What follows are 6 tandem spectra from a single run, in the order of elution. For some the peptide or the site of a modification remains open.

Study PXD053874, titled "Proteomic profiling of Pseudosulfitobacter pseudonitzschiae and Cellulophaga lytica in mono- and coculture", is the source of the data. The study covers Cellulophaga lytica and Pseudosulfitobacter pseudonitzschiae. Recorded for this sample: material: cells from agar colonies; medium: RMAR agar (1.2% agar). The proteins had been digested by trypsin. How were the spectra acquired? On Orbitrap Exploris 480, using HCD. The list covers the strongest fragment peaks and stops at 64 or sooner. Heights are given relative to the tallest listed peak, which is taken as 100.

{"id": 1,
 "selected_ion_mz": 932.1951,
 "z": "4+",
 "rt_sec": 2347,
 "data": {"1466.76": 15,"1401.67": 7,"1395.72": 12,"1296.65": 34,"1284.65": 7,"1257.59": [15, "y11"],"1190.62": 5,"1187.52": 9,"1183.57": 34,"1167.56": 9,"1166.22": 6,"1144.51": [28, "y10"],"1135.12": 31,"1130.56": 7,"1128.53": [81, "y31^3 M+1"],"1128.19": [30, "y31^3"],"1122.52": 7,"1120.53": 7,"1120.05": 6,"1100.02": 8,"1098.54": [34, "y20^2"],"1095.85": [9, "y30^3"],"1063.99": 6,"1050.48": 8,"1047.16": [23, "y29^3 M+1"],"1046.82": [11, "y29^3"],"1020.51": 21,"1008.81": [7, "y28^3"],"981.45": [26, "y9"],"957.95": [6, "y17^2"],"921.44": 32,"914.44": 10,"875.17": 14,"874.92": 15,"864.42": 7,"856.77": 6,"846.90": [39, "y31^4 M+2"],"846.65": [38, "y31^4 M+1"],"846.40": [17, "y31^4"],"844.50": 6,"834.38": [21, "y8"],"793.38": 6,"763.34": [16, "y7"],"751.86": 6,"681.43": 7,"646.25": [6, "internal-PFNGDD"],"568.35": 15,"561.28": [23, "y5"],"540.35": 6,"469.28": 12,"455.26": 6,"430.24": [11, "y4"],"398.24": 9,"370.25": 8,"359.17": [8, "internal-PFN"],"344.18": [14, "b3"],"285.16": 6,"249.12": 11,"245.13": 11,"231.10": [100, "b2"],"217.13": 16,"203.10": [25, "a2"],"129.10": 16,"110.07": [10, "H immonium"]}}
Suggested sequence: TELPFNGDDFSVAHPALSPDETKLYFASDMPGTR 0.90
Molecular formula: C166H245N41O55S | Calculated monoisotopic mass: 3724.7355 Da | Share of listed intensity explained: 56% | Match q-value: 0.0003

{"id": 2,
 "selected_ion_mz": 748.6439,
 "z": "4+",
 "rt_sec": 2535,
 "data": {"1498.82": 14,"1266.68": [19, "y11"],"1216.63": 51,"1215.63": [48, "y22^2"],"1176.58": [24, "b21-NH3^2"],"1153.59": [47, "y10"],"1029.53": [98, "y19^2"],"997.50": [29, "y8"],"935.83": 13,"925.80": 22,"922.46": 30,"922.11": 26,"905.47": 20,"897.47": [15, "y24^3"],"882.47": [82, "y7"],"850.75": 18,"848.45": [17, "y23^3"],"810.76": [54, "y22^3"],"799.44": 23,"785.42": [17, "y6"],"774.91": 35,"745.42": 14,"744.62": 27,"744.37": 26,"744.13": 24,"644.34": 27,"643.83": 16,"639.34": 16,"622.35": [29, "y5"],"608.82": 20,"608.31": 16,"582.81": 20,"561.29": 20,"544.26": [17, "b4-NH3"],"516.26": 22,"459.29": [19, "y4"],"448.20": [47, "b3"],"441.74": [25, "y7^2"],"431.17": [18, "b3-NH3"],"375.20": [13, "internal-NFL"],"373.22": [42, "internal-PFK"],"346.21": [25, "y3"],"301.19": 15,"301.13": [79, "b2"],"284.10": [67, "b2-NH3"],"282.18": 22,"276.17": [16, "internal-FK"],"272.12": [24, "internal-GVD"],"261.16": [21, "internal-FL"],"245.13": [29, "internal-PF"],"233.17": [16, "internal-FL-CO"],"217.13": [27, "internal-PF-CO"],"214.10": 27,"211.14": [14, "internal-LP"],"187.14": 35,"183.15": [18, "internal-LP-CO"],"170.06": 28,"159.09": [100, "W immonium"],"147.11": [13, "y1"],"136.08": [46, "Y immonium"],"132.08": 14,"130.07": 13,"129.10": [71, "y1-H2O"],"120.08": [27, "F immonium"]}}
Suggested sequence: WNFLPFKPGLVGGHC[+71.0371]IGVDPYYLAQK as its M+1 isotope 0.90

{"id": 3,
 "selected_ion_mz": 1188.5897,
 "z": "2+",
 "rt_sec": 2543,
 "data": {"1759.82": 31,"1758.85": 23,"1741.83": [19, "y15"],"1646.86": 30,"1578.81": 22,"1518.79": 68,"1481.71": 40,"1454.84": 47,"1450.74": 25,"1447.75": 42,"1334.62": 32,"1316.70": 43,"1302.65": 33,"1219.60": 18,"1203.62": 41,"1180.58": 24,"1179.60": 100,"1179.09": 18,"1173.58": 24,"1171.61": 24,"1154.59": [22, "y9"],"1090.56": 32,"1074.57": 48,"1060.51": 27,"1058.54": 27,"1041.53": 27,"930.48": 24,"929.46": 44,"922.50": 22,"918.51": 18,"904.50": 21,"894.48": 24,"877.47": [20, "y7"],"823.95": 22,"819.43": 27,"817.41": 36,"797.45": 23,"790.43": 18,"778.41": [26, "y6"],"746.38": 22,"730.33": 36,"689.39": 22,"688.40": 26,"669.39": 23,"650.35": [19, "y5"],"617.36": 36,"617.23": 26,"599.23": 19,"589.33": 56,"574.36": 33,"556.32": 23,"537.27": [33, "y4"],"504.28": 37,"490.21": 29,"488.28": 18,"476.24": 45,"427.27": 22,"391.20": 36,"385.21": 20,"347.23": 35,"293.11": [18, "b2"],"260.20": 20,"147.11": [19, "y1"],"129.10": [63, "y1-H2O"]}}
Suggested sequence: EYVELGSNDTINYVQIFENK as its M+1 isotope 0.80; alternatively other 0.20

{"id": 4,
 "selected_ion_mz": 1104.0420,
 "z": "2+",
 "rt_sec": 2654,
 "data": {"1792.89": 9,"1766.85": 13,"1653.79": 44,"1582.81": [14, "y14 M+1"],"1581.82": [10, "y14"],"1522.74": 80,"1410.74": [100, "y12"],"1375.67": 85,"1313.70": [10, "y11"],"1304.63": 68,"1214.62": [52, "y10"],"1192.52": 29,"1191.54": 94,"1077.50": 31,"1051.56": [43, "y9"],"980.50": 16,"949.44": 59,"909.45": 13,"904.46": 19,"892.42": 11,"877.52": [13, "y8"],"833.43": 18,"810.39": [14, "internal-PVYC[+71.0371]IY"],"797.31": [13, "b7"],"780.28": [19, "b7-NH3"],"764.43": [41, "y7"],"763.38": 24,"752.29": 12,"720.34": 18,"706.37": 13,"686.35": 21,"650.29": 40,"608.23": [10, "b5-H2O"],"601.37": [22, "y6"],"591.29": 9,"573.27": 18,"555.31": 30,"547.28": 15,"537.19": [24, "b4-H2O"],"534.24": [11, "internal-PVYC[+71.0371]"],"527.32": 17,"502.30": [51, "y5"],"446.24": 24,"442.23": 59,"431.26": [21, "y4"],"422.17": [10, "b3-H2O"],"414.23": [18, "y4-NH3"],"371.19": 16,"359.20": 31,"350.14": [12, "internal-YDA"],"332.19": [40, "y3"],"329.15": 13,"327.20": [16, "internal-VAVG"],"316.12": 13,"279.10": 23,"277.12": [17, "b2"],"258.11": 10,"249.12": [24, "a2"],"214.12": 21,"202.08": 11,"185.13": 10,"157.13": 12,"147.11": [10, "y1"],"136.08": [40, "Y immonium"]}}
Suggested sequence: EFYDAGNPVYC[+71.0371]IYVAVGQK 0.90

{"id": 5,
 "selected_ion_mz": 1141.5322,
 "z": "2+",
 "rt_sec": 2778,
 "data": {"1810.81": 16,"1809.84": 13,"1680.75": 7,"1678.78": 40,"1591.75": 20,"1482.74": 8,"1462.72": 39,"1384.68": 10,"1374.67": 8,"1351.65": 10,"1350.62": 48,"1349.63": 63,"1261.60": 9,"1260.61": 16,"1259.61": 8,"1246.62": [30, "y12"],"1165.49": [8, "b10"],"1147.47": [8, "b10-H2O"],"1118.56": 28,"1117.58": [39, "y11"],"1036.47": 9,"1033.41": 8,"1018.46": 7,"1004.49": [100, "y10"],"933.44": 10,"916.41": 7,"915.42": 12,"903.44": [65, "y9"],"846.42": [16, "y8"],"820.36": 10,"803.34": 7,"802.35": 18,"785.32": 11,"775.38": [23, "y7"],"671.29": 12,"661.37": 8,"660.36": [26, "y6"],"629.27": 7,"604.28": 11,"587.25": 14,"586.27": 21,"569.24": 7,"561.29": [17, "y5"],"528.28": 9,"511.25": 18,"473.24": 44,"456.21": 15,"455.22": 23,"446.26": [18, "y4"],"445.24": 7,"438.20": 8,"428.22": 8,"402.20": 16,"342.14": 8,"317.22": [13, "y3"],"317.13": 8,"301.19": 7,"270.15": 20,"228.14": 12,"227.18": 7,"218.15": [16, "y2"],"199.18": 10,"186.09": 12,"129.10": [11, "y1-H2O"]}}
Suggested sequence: SINAM[+15.9949]SELC[+71.0371]EITGADVDEVAK 0.80; alternatively SINASM[+15.9949]ELC[+71.0371]EITGADVDEVAK 0.05
These differ by one swap of neighbours.

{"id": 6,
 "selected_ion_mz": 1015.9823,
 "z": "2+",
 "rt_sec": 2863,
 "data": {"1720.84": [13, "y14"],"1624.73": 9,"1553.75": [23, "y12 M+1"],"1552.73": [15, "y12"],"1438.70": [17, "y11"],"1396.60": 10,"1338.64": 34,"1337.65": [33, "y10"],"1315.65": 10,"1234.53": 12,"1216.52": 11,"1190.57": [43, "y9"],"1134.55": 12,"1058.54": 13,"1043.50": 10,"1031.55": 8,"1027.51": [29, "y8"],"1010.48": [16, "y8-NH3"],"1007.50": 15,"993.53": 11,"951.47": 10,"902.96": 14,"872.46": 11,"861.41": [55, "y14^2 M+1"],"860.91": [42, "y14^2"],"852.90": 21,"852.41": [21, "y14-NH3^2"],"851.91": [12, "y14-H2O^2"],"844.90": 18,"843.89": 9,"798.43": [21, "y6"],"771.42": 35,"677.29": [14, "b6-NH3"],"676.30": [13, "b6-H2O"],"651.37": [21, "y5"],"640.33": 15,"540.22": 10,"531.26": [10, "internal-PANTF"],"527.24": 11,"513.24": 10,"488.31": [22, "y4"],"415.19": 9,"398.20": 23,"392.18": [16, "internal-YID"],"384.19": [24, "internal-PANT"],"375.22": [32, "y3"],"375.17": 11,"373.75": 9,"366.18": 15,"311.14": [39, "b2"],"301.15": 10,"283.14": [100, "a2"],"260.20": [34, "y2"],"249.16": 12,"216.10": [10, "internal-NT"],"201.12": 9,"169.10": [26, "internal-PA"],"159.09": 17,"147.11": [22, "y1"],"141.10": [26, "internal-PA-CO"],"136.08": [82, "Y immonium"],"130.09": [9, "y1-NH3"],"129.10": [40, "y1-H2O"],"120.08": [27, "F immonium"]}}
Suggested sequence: YFPANTFYNDFYIDLK 0.99
Molecular formula: C100H131N19O27 | Calculated monoisotopic mass: 2029.9462 Da | Share of listed intensity explained: 68% | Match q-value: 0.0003